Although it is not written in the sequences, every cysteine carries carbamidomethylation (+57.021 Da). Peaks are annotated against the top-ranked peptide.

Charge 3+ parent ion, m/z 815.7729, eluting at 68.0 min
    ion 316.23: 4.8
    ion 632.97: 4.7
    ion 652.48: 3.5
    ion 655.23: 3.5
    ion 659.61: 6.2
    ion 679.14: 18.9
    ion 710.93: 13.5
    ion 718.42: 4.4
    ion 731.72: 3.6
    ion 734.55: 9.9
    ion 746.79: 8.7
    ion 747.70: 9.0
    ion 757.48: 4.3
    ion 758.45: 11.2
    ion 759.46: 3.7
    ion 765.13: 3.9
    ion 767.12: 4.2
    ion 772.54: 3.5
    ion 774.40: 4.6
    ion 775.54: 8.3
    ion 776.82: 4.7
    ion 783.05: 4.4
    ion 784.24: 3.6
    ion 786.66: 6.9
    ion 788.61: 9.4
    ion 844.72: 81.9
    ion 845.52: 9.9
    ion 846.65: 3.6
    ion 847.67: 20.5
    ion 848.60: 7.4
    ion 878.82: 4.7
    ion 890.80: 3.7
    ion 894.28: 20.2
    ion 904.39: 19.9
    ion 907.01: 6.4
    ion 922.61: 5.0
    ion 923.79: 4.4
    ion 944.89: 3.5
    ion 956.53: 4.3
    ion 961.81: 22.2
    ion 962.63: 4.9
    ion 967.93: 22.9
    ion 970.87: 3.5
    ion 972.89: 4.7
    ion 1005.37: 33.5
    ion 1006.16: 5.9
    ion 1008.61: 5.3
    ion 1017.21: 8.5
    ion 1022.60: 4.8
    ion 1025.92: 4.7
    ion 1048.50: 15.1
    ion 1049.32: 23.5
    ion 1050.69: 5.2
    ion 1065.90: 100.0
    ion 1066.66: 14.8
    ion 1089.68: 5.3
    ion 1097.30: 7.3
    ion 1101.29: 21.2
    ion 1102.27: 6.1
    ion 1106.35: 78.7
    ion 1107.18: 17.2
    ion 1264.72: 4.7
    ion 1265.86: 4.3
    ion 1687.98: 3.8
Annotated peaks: {"y23²⁺": 1065.90, "y19²⁺": 844.72, "y21²⁺": 967.93, "y24²⁺": 1101.29, "y20²⁺": 894.28, "y16²⁺ or b13²⁺": 679.14, "b23-H2O²⁺ or b23-NH3²⁺": 1048.50, "y23³⁺": 710.93, "b7": 758.45, "y24³⁺": 734.55, "y17²⁺": 747.70, "y22²⁺": 1017.21, "y9": 775.54, "y8": 718.42, "y9-H2O": 757.48, "y19": 1687.98, "b7+i": 759.46}
Possible peptides:
  PFAPVFVPPHPGISGGLGGALSGASR, 90%
Modified residues: none; Molecular formula: C113H173N31O30; Theoretical neutral mass: 2444.2965 Da; Bonds covered: 9 of 25; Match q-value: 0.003; Precursor neutral mass: 2444.297 Da; Peptide ends: one end was not made by the enzyme; Order taken from the database: P1-F2, H10-L17, G19-R26

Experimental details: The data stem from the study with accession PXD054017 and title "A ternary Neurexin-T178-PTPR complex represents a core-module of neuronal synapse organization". Species listed for the study: Mus musculus and Rattus norvegicus. Recorded for this sample: material: brain membrane fraction; treatment: affinity purification with anti-NRX1A; method: Orbitrap Elite, CID top10. Enzyme: trypsin. Fragmentation type: CID. Low-resolution MS/MS; allow 0.5 m/z on fragment masses.